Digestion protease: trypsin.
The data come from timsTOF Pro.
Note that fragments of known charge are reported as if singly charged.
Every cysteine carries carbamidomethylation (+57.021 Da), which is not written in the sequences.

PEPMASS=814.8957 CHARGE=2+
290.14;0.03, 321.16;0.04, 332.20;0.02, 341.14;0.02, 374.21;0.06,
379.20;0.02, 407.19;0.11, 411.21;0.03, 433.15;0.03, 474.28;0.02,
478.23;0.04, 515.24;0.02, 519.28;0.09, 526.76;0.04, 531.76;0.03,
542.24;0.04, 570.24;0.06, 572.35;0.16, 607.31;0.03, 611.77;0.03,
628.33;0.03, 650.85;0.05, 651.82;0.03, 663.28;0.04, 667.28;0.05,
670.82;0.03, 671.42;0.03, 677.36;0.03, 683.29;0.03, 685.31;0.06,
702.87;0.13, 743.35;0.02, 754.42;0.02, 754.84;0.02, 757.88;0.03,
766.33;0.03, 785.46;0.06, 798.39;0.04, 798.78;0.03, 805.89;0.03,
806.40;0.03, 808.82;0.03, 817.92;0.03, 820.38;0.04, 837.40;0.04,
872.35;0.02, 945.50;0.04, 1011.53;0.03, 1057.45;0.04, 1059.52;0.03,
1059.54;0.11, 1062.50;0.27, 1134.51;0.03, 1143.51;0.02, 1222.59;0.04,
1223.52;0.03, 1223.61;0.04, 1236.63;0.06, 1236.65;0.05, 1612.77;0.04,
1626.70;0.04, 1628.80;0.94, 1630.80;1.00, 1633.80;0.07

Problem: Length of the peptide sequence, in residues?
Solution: Its length is 13 residues.

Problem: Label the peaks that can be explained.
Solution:
mz,ion
374.21,y3
379.20,a3
407.19,b3
570.24,b9-17^2+
572.35,y5
667.28,b5-17
671.42,y6
785.46,y7
805.89,precursor-18^2+
945.50,y8
1057.45,b8
1059.54,y9
1222.59,y10
1628.80,precursor

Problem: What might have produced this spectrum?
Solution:
* DKYYNCNVVVQAR	99%

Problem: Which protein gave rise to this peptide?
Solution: Thrombospondin type-1 domain-containing protein 4 (THSD4, Q6ZMP0), residues 977 to 989.